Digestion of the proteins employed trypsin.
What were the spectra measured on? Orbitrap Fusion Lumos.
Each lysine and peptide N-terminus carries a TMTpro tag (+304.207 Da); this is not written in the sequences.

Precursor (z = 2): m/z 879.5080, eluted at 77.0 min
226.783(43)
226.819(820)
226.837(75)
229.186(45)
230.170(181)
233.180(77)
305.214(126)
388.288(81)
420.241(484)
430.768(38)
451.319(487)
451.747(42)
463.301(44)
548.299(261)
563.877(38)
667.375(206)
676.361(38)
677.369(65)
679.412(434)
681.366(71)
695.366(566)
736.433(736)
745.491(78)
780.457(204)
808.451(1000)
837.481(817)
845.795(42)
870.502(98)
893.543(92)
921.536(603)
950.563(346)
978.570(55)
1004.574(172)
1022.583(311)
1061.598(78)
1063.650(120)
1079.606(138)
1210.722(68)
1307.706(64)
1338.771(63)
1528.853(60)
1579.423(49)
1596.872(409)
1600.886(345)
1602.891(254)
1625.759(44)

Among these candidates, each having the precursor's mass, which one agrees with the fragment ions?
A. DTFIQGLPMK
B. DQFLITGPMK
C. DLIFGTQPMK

B fits best. Counting the matched b and y ions gives 6 for A, 16 for B and 6 for C.

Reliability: very strong
Peak labels: intact tag (305.214); b1 (420.241); y1 (451.319); b2 (548.299); a3 (667.375); y3 (679.412); b3 (695.366); y4 (736.433); a4 (780.457); b4 (808.451); y5 (837.481); p-H2O^2 (870.502); a5 (893.543); b5 (921.536); y6 (950.563); b6-H2O (1004.574); b6 (1022.583); b7-H2O (1061.598); y7 (1063.650); b7 (1079.606); y8 (1210.722); b9 (1307.706); y9 (1338.771)